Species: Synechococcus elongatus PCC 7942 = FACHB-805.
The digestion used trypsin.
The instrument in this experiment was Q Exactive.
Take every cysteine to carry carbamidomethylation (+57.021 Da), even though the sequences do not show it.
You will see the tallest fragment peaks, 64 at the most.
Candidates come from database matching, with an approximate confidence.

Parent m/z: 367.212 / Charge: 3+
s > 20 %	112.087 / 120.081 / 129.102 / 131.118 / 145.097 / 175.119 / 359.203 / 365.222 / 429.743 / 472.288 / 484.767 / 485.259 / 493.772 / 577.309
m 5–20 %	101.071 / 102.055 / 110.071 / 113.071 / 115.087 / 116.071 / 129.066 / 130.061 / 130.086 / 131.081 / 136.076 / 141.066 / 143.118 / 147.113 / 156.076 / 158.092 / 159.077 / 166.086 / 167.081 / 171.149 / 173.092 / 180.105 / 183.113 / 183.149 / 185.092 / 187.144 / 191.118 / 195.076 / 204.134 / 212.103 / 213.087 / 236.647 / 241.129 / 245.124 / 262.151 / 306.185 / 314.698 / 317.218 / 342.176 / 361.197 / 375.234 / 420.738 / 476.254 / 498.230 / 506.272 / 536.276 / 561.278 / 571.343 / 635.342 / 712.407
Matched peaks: 493.772 = y8^2, 472.288 = y4, 175.119 = y1, 365.222 = y6^2, 429.743 = y7^2, 485.259 = y8-NH3^2, 112.087 = Imm-R-NH3, 484.767 = y8-H2O^2, 158.092 = y1-NH3, 101.071 = Imm-Q, 420.738 = y7-H2O^2, 262.151 = y2, 236.647 = y4^2, 102.055 = Imm-E, 245.124 = y2-NH3, 712.407 = y6-NH3, 375.234 = y3, 314.698 = y5^2, 306.185 = y5-NH3^2
Shortlist:
1. IQETRPLSR (0.99)
Modifications: none
Monoisotopic mass: 1098.6146 Da
Explained intensity: 47%
Backbone bonds with an ion: 8 of 8
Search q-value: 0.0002
Source protein: Small ribosomal subunit protein uS17 (rpsQ, Q31L16)
Residues whose order the peaks leave open: none